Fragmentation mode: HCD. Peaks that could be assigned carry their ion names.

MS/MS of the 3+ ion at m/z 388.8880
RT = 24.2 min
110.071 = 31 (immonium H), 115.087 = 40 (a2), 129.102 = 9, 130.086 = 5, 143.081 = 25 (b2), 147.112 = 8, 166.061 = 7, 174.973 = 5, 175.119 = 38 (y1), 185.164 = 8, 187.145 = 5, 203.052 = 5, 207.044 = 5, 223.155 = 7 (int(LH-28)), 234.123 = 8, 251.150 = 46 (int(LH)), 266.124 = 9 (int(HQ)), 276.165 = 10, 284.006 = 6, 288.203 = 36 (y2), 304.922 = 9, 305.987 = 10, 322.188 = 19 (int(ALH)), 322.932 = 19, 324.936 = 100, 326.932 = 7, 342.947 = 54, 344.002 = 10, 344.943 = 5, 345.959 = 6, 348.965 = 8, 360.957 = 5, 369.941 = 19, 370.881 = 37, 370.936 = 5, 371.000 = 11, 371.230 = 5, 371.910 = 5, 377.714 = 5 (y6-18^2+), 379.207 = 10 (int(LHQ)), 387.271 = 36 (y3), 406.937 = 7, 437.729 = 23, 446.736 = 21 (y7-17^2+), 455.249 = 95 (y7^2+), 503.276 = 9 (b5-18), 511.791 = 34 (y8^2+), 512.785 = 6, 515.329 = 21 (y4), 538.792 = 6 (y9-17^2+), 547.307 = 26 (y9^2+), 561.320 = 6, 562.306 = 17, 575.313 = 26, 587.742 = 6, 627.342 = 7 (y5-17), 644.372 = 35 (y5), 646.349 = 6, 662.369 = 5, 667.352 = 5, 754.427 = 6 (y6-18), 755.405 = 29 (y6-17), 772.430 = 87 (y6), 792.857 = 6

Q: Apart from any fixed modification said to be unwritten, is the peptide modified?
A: Negative.

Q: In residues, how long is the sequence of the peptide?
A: Residue count: 10.

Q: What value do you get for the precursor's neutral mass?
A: 1163.642 Da, from (m/z − 1.00728) × 3.

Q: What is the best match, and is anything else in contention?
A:
#1 AALHQEQVLR, firm

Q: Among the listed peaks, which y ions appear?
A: y1, y2, y3, y4, y5, y6, y7, y8 and y9.

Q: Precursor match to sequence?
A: The computed m/z is 388.8876; the error is therefore +0.9 ppm.

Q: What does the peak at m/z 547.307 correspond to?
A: That's y9^2+ at m/z 547.307, in other words the last 9 residues (ALHQEQVLR), charge 2+.

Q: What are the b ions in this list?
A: b2.